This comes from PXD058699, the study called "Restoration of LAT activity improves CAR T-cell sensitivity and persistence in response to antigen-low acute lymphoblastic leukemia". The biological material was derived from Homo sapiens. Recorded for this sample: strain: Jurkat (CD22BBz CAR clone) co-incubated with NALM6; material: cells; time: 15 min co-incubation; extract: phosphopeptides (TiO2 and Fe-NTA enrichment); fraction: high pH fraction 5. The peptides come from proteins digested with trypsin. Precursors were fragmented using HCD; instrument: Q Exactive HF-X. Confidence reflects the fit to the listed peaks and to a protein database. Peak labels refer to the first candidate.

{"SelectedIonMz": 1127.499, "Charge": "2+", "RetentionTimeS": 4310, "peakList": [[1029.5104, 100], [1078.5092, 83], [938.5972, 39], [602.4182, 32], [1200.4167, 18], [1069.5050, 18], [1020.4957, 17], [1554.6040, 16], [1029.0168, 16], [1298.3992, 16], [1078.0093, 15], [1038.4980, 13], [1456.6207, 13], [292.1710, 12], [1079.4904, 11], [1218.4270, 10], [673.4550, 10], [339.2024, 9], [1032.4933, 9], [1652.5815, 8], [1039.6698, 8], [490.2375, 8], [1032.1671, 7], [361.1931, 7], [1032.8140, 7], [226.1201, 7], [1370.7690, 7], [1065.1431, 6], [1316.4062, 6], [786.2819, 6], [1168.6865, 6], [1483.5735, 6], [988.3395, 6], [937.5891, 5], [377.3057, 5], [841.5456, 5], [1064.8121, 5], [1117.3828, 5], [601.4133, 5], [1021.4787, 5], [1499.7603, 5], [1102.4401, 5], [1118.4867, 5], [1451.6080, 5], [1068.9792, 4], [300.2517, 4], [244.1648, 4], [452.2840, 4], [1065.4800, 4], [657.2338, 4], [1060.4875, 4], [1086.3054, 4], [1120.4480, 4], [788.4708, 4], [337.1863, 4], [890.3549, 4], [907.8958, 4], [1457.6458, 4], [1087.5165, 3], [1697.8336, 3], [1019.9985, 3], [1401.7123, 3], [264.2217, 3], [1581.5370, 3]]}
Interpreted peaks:
y2: 264.2217
y3: 377.3057
y5: 602.4182
y6: 673.4550
y8: 841.5456
y9: 938.5972
y11: 1168.6865
b2: 292.1710
b8: 1086.3054
b10: 1316.4062
b13: 1581.5370
b14: 1652.5815
b3-H3PO4: 361.1931
b4-H3PO4: 490.2375
b5-H3PO4: 657.2338
b6-H3PO4: 786.2819
b8-H3PO4: 988.3395
b9-H3PO4: 1117.3828
b10-H3PO4: 1218.4270
b10-H2O: 1298.3992
b13-H3PO4: 1483.5735
b14-H3PO4: 1554.6040
b16-H3PO4++: 890.3549
prec-H3PO4++: 1078.5092
prec-H2O++: 1118.4867
internal PQ: 226.1201
internal PPAA: 337.1863
internal PQL: 339.2024
internal PQLI: 452.2840
Top candidate: R[Label:13C(6)]ES[Phospho]ES[Phospho]ESDETPPAAPQLIK[Label:2H(4)] (confidence 0.90) or R[Label:13C(6)]ES[Phospho]ESES[Phospho]DETPPAAPQLIK[Label:2H(4)] (confidence 0.10)
The doubt is over which residue is modified.
Mods: a heavy SILAC label on R1, phosphorylation on S3, phosphorylation on S5 and a SILAC label on K19
Molecular formula: C81[13C]6H140[2H]4N24O41P2
Share of listed intensity explained: 49%
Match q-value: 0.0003
From protein: H/ACA ribonucleoprotein complex subunit DKC1 (DKC1, O60832)
Residues: 449-467
Measured neutral mass: 2252.983 Da
Stretches of unproven order: R1-E2, S3-D8, E9-T10, P12-A13, P15-Q16, I18-K19